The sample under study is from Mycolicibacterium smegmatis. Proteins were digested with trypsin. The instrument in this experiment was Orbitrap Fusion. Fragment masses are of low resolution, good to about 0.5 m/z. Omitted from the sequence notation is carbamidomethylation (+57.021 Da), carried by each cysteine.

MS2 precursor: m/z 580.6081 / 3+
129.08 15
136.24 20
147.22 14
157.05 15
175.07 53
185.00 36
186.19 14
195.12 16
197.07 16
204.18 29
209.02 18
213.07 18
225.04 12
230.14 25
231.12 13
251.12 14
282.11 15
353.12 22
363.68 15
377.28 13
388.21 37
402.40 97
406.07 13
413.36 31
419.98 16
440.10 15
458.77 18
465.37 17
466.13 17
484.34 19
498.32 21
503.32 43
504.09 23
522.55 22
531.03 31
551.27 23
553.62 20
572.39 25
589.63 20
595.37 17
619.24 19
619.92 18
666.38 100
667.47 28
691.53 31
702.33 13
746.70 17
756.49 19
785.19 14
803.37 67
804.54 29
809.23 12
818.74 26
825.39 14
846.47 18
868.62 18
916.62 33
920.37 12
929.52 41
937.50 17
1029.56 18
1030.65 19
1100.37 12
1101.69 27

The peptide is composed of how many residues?
It contains 15 residues.

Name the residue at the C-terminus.
Arginine, symbol R.

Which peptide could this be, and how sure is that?
DNEGSHALIHYDNVR (0.99)

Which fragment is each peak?
y(1)	175.07
y(3)	388.21
y(4)	503.32
y(5)	666.38
y(6)	803.37
y(6)++	402.40
y(7)	916.62
y(7)++	458.77
y(8)	1029.56
y(9)++	551.27
y(12)++	691.53
b(2)	230.14
b(9)	937.50
b(2)-NH3	213.07
b(11)++ or y(10)++	619.24
imm Y	136.24
y(5) 13C	667.47
y(6) 13C	804.54